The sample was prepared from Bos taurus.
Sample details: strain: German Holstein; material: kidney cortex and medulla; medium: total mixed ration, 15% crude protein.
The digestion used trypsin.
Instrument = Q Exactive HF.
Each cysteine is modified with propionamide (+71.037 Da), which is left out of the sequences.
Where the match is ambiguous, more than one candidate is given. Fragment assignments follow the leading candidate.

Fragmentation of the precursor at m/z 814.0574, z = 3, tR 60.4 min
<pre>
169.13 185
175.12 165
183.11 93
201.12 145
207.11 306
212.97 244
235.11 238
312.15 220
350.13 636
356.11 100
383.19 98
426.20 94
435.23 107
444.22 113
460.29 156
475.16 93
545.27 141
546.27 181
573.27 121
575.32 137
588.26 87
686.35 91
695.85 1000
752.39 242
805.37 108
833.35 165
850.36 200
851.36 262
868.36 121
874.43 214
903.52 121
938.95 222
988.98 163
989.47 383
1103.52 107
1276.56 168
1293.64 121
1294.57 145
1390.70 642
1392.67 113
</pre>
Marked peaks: 175.12 is y(1); 183.11 is internal SL-H2O; 201.12 is internal SL; 207.11 is a(2); 235.11 is b(2); 350.13 is b(3); 460.29 is y(4); 475.16 is internal TEDQ[+0.9840]; 575.32 is y(5); 695.85 is y(12)^2; 752.39 is y(13)^2; 874.43 is y(15)^2; 903.52 is y(8); 938.95 is y(16)^2; 989.47 is y(17)^2; 1103.52 is y(19)^2; 1293.64 is y(11); 1390.70 is y(12)
Plausible peptides:
1) YADLTEDQ[+0.9840]LPSCESLKDTIAR (confidence 95%)
Formula: C103H166N26O40S | Theoretical neutral mass: 2439.1475 Da | Bond coverage: 12 of 20 | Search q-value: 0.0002 | Protein: Phosphoglycerate mutase 1 (PGAM1, Q3SZ62) | Location: 142-162 | Taxon: Bos taurus | Precursor neutral mass: 2439.150 Da